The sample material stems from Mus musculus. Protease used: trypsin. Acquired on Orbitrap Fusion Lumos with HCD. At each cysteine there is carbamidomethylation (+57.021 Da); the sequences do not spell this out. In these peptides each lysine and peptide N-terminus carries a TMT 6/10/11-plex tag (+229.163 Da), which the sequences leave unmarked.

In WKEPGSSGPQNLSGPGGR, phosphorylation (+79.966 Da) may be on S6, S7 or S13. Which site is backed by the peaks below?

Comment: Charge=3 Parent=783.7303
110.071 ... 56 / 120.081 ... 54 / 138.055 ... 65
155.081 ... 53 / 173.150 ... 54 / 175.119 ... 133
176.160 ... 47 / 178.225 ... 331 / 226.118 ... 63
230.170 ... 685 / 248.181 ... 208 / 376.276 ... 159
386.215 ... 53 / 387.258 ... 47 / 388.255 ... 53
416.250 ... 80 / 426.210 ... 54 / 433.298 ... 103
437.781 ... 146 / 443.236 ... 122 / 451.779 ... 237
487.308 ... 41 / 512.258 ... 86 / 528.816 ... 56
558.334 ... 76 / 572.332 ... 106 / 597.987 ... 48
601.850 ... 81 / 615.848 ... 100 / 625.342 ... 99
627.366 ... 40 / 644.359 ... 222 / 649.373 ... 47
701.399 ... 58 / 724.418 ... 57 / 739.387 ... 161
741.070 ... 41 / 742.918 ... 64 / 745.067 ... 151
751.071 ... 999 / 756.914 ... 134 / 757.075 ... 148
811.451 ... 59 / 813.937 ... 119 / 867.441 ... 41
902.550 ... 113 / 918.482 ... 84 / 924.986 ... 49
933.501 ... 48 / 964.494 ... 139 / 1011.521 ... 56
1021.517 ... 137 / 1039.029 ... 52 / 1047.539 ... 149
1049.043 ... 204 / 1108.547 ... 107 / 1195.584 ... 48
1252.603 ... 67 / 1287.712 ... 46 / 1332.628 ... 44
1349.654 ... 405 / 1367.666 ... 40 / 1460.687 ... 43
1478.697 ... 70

b8^2 at 644.359, b10^2 at 756.914 and b11^2 at 813.937 can be explained by S13 but not by S7. The fragment evidence, b8^2 at 644.359, b10^2 at 756.914 and b11^2 at 813.937, agrees with S13 but not with S6. Assigned site S13: WKEPGSSGPQNLS[Phospho]GPGGR.

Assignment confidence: high, 99%
Peaks accounted for:
m/z 155.081: int(PG)
m/z 175.119: y1
m/z 226.118: int(PQ)
m/z 230.170: intact tag
m/z 386.215: y4
m/z 387.258: b2^2
m/z 388.255: a1
m/z 416.250: b1
m/z 426.210: y5-NH3
m/z 443.236: y5
m/z 451.779: b3^2
m/z 487.308: int(KE)
m/z 512.258: y6-H3PO4
m/z 528.816: b5^2
m/z 572.332: b6^2
m/z 615.848: b7^2
m/z 625.342: y7-H3PO4
m/z 644.359: b8^2
m/z 739.387: y8-H3PO4
m/z 751.071: p-H3PO4^3
m/z 756.914: b10^2
m/z 813.937: b11^2
m/z 867.441: y9-H3PO4
m/z 902.550: b3
m/z 918.482: y17-H3PO4^2
m/z 933.501: b14-H3PO4^2
m/z 964.494: y10-H3PO4
m/z 1021.517: y11-H3PO4
m/z 1108.547: y12-H3PO4
m/z 1195.584: y13-H3PO4
m/z 1252.603: y14-H3PO4
m/z 1287.712: b8
m/z 1349.654: y15-H3PO4
m/z 1478.697: y16-H3PO4